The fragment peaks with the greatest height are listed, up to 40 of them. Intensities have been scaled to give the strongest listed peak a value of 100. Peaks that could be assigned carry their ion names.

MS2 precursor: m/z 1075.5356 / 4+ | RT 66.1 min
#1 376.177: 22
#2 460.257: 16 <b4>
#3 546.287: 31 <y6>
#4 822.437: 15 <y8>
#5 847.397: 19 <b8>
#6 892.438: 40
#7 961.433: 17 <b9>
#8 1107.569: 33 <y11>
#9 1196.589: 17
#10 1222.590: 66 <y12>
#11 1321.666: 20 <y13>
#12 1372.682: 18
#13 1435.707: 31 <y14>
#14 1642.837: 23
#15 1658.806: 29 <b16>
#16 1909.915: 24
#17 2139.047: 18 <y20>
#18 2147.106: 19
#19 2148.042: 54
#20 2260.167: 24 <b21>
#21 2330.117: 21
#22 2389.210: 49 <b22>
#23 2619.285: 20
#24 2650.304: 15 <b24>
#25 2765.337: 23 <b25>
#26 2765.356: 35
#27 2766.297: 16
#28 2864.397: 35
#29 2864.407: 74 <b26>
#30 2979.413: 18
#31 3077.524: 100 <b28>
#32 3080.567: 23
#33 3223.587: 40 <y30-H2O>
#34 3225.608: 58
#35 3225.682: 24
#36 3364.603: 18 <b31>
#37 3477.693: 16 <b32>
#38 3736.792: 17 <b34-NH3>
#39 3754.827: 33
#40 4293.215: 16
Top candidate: VFNVSDNANPSLISEAIFNKVEFNDVNVDN(deam)GILYAVGGDK
How sure: 85%
Other contenders: none in contention
Modified residues: deamidation on N30
Calculated monoisotopic mass: 4298.1019 Da
Precursor mass error: +2.6 ppm
Intensity explained: 57%

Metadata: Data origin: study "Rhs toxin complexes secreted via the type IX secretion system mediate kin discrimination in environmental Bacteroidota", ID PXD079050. This one is from Chryseobacterium nematophagum. Sample details: material: culture supernatant (secreted proteins); genotype: wild type; time: overnight culture; extract: TCA precipitation. For digestion, trypsin was used. Measured on timsTOF HT.